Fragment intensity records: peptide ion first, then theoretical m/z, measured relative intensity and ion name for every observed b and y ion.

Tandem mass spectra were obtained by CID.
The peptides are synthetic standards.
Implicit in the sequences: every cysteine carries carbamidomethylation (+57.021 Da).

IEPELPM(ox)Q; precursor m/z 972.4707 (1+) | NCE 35
294.1118, 1 (y2)
391.1646, 49 (y3)
504.2487, 7 (y4)
582.3134, 3 (b5)
730.3440, 100 (y6)
826.4015, 5 (b7)
859.3866, 3 (y7)

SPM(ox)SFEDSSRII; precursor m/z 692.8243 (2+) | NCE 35
245.1860, 10 (y2)
332.1275, 3 (b3)
401.2871, 11 (y3)
419.1595, 6 (b4)
483.7482, 2 (y8 2+)
488.3191, 12 (y4)
527.2642, 3 (y9 2+)
566.2279, 8 (b5)
570.7349, 81 (b10 2+)
575.3511, 37 (y5)
600.7819, 20 (y10 2+)
627.2770, 100 (b11 2+)
649.3083, 26 (y11 2+)
810.2974, 10 (b7)
819.4207, 44 (y7)
897.3295, 2 (b8)
966.4891, 22 (y8)
984.3615, 2 (b9)
1053.5211, 28 (y9)
1140.4626, 17 (b10)
1200.5565, 7 (y10)
1253.5466, 1 (b11)

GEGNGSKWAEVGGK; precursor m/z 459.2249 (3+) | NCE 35
187.0713, 11 (b2)
244.0928, 1 (b3)
261.1557, 3 (y3)
280.6556, 1 (y6 2+)
358.1357, 1 (b4)
360.2242, 4 (y4)
373.6952, 4 (y7 2+)
408.6854, 3 (b8 2+)
437.7427, 3 (y8 2+)
444.2039, 4 (b9 2+)
481.2587, 2 (y9 2+)
489.2667, 7 (y5)
508.7253, 2 (b10 2+)
509.7694, 9 (y10 2+)
558.2595, 2 (b11 2+)
560.3038, 6 (y6)
566.7909, 6 (y11 2+)
586.7702, 7 (b12 2+)
595.3016, 100 (y12 2+)
630.2842, 1 (b7)
746.3832, 1 (y7)

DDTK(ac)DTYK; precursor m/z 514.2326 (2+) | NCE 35
147.1128, 4 (y1)
231.0612, 31 (b2)
251.6108, 1 (b4 2+)
310.1761, 27 (y2)
332.1089, 20 (b3)
348.6818, 3 (y5 2+)
399.2056, 100 (y6 2+)
411.2238, 22 (y3)
456.7191, 13 (y7 2+)
502.2144, 12 (b4)
526.2507, 66 (y4)
617.2413, 11 (b5)
696.3563, 69 (y5)
718.2890, 12 (b6)
797.4039, 82 (y6)
881.3523, 12 (b7)

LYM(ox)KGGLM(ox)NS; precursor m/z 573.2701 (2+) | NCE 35
220.0928, 11 (y2)
277.1547, 31 (b2)
333.6676, 5 (b6 2+)
367.1282, 16 (y3)
424.1901, 18 (b3)
435.1964, 16 (y8 2+)
463.7274, 10 (b8 2+)
480.2122, 21 (y4)
516.7281, 31 (y9 2+)
520.7488, 47 (b9 2+)
537.2337, 6 (y5)
552.2850, 22 (b4)
594.2552, 14 (y6)
609.3065, 4 (b5)
666.3279, 6 (b6)
722.3502, 33 (y7)
779.4120, 21 (b7)
869.3856, 100 (y8)
926.4474, 23 (b8)
1032.4489, 4 (y9)

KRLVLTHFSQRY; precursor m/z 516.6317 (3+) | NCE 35
182.0812, 8 (y1)
285.2033, 5 (b2)
338.1823, 7 (y2)
350.6743, 2 (y5 2+)
356.2474, 2 (b6 2+)
398.2874, 1 (b3)
419.2037, 35 (y6 2+)
424.7769, 59 (b7 2+)
466.2408, 11 (y3)
469.7276, 6 (y7 2+)
497.3558, 9 (b4)
498.3111, 32 (b8 2+)
526.2696, 1 (y8 2+)
541.8271, 4 (b9 2+)
553.2729, 65 (y4)
575.8038, 2 (y9 2+)
605.8564, 4 (b10 2+)
610.4399, 12 (b5)
632.3458, 6 (y10 2+)
683.9069, 46 (b11 2+)
700.3413, 100 (y5)
710.3964, 7 (y11 2+)
711.4875, 13 (b6)
837.4002, 8 (y6)
848.5465, 3 (b7)
938.4479, 1 (y7)

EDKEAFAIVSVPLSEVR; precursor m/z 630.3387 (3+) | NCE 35
274.1874, 2 (y2)
350.7030, 14 (y6 2+)
400.2372, 1 (y7 2+)
403.2299, 4 (y3)
443.7533, 2 (y8 2+)
452.7242, 5 (b8 2+)
490.2620, 3 (y4)
493.2875, 5 (y9 2+)
502.2144, 13 (b4)
545.7744, 7 (b10 2+)
573.2515, 1 (b5)
595.3086, 20 (b11 2+)
603.3461, 2 (y5)
700.3988, 100 (y6)
743.8930, 4 (b14 2+)
791.3570, 2 (b7)
799.4672, 6 (y7)
808.4143, 2 (b15 2+)
857.9485, 3 (b16 2+)
886.4993, 11 (y8)
904.4411, 5 (b8)
985.5677, 3 (y9)
1189.6100, 3 (b11)